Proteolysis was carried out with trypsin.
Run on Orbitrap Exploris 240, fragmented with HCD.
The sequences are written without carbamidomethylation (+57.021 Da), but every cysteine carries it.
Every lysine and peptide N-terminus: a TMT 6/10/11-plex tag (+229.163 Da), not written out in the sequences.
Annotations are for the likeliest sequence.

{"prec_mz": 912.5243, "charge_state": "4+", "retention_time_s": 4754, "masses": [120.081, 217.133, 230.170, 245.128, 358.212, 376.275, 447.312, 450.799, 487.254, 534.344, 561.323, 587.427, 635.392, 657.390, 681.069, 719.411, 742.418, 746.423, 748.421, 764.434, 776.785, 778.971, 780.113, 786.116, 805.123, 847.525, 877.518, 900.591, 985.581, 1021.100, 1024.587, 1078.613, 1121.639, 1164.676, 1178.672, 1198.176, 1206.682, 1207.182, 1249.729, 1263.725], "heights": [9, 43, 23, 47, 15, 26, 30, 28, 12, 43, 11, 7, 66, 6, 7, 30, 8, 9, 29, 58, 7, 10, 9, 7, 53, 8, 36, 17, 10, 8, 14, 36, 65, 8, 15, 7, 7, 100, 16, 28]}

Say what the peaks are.
376.275 is y1 +K, 447.312 is y2 +A, 534.344 is y3 +S, 635.392 is y4 +T, 764.434 is y5 +E, 877.518 is y6 +L, 1024.587 is y7 +F, 1121.639 is y8 +P, 561.323 is y8^2, 587.427 is b1 +K, 900.591 is b4 +VVD, 450.799 is b4^2, 847.525 is b9^2, 985.581 is b11^2 +EF, 657.390 is b11^3, 1021.100 is b12^2 +A, 681.069 is b12^3, 1078.613 is b13^2 +D, 719.411 is b13^3, 748.421 is b14^3 +S, 1178.672 is b15^2 +L, 786.116 is b15^3, 1207.182 is b16^2 +G, 805.123 is b16^3, 1263.725 is b17^2 +I, 1198.176 is b16-H2O^2, 217.133 is internal-PF-CO, 245.128 is internal-PF, 358.212 is internal-IPF, 487.254 is internal-PFLE, 120.081 is immonium F, 230.170 is tag ion

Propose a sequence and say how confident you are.
  KVVDYTTAKEFADSLGIPFLETSAK, probability 0.99

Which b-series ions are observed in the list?
b1, b4, b9, b11, b12, b13, b14, b15, b16 and b17.

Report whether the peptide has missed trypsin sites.
2 missed: after K1 and K9.

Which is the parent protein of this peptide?
Ras-related protein Rab-1A (Rab1a, P62821), residues 132 to 156.